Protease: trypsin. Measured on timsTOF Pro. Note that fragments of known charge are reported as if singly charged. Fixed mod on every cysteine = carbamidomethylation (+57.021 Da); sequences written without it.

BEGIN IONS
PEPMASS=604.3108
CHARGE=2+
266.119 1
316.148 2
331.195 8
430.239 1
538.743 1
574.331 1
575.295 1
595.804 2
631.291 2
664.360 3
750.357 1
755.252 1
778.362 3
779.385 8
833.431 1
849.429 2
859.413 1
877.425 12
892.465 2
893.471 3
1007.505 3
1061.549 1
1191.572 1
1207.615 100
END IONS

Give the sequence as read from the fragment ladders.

Since the precursor at m/z 604.3108 has charge 2+, its neutral mass is 1206.607 Da.

y series, read from the C-terminus, starting from water plus a proton (19.018):
y(n) 331.195: +312.177 = a gap, not read here
y(n) 664.360: +333.165 = tentatively F + W, order unknown
y(n) 779.385: +115.025 = D
y(n) 892.465: +113.080 = L/I
y(n) 1007.505: +115.040 = D
Subtracting the last y ion from MH+: 200.11 = tentatively L/I + S, or T + V, order unknown

b ladder, read from the N-terminal end, beginning with a proton (1.007):
b2 316.148: +315.141 = tentatively E + W, order unknown
b(n) 631.291: +315.143 = a gap, not read here
b(n) 778.362: +147.071 = F
b(n) 877.425: +99.063 = V
Beyond the last b ion, up to the whole peptide (MH+, less water): 312.18 = a gap, not read here

From b 631.291, y 664.360 and the neutral mass: 87.03 = S

The steps fix <gap 200.11>DLDSFV<gap 312.177>, where a mass stands for residues that they leave open. I and L are not distinguished.

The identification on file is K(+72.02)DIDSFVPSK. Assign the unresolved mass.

200.11: K(+72.02), 200.116 by calculation
312.177: PSK, 312.180 by calculation
Its calculated mass is 1206.613 Da, and the precursor gives 1206.607.

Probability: 90%
Fragment ions: 316.15 -> b2+ | 331.20 -> y3+ | 595.80 -> precursor-NH3++ | 631.29 -> b5+ | 664.36 -> y6+ | 750.36 -> a6+ | 778.36 -> b6+ | 779.39 -> y7+ | 849.43 -> a7+ | 859.41 -> b7-H2O+ | 877.43 -> b7+ | 892.47 -> y8+ | 1007.51 -> y9+ | 1207.62 -> precursor+